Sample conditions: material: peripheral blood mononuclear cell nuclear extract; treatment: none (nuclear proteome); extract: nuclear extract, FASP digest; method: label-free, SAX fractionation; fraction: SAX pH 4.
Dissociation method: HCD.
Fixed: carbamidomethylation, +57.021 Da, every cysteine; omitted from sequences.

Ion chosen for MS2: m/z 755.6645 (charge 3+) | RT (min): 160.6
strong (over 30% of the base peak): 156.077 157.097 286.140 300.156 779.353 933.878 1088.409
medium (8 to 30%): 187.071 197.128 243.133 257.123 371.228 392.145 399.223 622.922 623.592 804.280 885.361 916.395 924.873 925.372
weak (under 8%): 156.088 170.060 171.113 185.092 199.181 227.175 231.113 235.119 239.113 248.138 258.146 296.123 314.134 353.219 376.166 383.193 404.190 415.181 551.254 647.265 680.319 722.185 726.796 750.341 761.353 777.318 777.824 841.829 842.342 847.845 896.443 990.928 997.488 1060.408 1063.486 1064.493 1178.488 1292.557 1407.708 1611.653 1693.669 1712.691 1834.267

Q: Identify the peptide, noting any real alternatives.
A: VGELPSETCNDFHPMFFTH
How sure: 0.99

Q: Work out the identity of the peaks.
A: y1 (156.077) | b2 (157.097) | internal-PS (185.092) | internal-GE (187.071) | internal-HP (235.119) | y2-H2O (239.113) | internal-EL (243.133) | y2 (257.123) | a3 (258.146) | b3 (286.140) | internal-PSE-H2O (296.123) | internal-GEL (300.156) | internal-PSE (314.134) | a4 (371.228) | internal-PMF (376.166) | b4 (399.223) | y3 (404.190) | internal-PSET (415.181) | y4 (551.254) | y11²⁺ (726.796) | y6-H2O (761.353) | y12²⁺ (777.318) | y12²⁺ isotope (777.824) | y6 (779.353) | y13²⁺ (841.829) | y14²⁺ (885.361) | y7 (916.395) | y15-H2O²⁺ (924.873) | y15-NH3²⁺ (925.372) | y15²⁺ (933.878) | y8 (1063.486) | y8 isotope (1064.493) | y9 (1178.488) | y10 (1292.557)

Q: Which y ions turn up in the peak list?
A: y1, y2, y3, y4, y6, y7, y8, y9, y10, y11, y12, y13, y14 and y15.